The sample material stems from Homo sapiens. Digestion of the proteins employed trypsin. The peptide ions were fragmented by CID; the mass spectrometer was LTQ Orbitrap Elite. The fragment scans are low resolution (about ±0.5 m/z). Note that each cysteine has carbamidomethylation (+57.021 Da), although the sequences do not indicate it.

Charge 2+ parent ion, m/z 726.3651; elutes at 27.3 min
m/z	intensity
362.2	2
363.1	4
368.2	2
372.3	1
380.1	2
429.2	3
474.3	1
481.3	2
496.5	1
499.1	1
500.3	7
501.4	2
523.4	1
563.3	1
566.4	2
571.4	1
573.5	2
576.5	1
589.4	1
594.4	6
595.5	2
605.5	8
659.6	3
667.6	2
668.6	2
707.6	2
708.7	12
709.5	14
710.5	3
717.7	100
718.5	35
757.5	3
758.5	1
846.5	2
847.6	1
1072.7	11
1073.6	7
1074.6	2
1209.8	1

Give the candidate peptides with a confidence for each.
QNHPESGEVTVRV 99%

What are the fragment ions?
1072.7	y10+
605.5	y11++ +H
363.1	b3-NH3+
717.7	precursor-H2O++
1073.6	y10+ M+1

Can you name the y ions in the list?
y10 and y11.